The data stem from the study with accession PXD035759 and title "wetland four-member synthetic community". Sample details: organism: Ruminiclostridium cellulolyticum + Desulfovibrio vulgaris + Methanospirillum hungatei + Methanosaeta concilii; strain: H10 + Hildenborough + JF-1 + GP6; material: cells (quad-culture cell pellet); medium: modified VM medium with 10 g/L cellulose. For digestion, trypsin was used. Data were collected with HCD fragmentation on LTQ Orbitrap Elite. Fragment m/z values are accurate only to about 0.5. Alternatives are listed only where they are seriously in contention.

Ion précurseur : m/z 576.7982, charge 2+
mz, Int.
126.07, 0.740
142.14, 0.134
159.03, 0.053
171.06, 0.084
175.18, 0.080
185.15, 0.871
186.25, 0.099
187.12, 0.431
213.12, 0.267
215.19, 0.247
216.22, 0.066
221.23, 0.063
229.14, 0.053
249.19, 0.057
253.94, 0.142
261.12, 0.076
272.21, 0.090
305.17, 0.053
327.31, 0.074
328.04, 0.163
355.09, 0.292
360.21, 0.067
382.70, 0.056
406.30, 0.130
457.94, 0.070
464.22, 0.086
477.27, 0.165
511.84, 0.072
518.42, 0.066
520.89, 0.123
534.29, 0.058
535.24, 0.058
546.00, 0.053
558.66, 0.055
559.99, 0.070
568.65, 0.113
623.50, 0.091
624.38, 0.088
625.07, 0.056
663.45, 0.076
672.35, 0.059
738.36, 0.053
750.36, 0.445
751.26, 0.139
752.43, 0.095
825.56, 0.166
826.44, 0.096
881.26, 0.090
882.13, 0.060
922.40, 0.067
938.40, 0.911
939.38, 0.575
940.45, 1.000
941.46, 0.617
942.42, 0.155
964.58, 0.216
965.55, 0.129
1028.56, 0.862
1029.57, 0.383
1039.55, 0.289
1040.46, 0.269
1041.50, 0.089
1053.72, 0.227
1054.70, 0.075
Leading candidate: VLDSNFATASK
Assignment confidence: 0.99
Alternative assignments: none close
PTMs: none; Calculated mass: 1151.5823 Da; Backbone bonds with an ion: 7 of 10; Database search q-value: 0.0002; Taxon: Ruminiclostridium cellulolyticum; Observed mass: 1151.582 Da; Stretches of unproven order: N5-F6, A9-K11
Explained peaks:
305.17 → y3
406.30 → y4
477.27 → y5
738.36 → y7
825.56 → y8
940.45 → y9
1053.72 → y10
213.12 → b2
328.04 → b3
922.40 → y9-H2O
185.15 → a2
826.44 → y8 13C
941.46 → y9 13C
1054.70 → y10 13C